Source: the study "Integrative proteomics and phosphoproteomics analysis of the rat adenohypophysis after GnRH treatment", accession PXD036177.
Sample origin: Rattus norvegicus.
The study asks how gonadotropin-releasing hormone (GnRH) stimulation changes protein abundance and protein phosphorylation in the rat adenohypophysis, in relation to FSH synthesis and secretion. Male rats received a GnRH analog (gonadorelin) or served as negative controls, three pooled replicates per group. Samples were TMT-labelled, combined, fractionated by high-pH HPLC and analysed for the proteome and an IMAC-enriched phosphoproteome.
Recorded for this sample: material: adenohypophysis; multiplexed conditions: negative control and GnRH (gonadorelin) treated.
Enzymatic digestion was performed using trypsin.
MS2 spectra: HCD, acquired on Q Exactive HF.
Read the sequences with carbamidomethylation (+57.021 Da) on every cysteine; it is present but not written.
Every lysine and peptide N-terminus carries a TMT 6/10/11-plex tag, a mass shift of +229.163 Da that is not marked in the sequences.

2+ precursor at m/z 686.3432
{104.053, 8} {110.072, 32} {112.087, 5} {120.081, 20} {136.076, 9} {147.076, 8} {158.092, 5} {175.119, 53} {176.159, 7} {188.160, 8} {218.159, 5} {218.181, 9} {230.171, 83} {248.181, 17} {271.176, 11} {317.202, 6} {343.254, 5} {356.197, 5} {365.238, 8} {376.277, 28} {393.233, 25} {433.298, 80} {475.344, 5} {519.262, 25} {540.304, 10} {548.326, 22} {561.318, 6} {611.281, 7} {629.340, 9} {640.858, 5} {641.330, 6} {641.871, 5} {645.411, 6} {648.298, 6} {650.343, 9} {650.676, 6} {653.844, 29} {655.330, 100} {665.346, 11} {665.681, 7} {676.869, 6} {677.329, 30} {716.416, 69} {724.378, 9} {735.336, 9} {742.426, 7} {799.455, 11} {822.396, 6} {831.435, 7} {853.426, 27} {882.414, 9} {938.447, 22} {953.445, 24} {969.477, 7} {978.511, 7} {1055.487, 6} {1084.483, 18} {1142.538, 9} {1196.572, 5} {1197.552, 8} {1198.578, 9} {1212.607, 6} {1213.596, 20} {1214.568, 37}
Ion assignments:
ion	m/z
y1 +R	175.119
y6	724.378
y7 +E	853.426
y9 +SD	1055.487
b1 +S	317.202
b3 +SD	519.262
b4 +E	648.298
b5 +S	735.336
b6 +F	882.414
b7 +A	953.445
b8 +M	1084.483
b9 +I	1197.552
y1-NH3	158.092
y2-NH3	271.176
prec-H2O(2+)	677.329
M immonium	104.053
R-NH3 immonium	112.087
F immonium	120.081
tag ion	230.171
Suggested sequence: SSDESFAMIR
ID confidence: 0.99
Alternative assignments: none
Backbone bonds with an ion: 8 of 9
From protein: Succinyl-CoA:3-ketoacid coenzyme A transferase 1, mitochondrial (Oxct1, B2GV06)
Observed mass: 1370.672 Da
Order not shown by the fragments: S2-D3